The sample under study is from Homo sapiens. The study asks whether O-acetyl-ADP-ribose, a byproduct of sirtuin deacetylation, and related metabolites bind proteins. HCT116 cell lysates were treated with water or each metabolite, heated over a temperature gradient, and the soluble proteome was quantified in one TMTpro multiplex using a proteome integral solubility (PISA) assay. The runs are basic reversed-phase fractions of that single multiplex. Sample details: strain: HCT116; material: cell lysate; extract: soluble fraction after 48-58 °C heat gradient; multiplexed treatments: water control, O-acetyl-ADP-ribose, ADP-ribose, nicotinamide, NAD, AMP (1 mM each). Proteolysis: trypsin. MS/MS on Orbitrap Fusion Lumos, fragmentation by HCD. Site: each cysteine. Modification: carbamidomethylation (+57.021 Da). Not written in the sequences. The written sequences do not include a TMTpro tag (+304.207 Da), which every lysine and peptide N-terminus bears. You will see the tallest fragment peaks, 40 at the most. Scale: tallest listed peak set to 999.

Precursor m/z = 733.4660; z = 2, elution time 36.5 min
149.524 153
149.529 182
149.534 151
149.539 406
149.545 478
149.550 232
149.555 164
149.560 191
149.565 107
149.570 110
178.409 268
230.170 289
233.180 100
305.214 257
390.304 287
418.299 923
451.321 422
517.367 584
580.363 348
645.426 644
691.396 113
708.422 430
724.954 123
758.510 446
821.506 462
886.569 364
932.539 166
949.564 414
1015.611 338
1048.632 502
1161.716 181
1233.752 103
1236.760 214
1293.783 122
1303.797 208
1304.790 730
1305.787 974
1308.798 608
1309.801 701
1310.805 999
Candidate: LVQLQEK
Confidence: 0.50
Other possibilities: IVQLQEK, 0.50
Neutral mass: 1464.917 Da
Peak identities for the first candidate:
149.524 153 ?
149.529 182 ?
149.534 151 ?
149.539 406 ?
149.545 478 ?
149.550 232 ?
149.555 164 ?
149.560 191 ?
149.565 107 ?
149.570 110 ?
178.409 268 ?
230.170 289 ?
233.180 100 ?
305.214 257 whole tag
390.304 287 a1
418.299 923 b1
451.321 422 y1
517.367 584 b2
580.363 348 y2
645.426 644 b3
691.396 113 y3-NH3
708.422 430 y3
724.954 123 p-NH3 2+
758.510 446 b4
821.506 462 y4
886.569 364 b5
932.539 166 y5-NH3
949.564 414 y5
1015.611 338 b6
1048.632 502 y6
1161.716 181 ?
1233.752 103 ?
1236.760 214 ?
1293.783 122 ?
1303.797 208 ?
1304.790 730 ?
1305.787 974 ?
1308.798 608 ?
1309.801 701 ?
1310.805 999 ?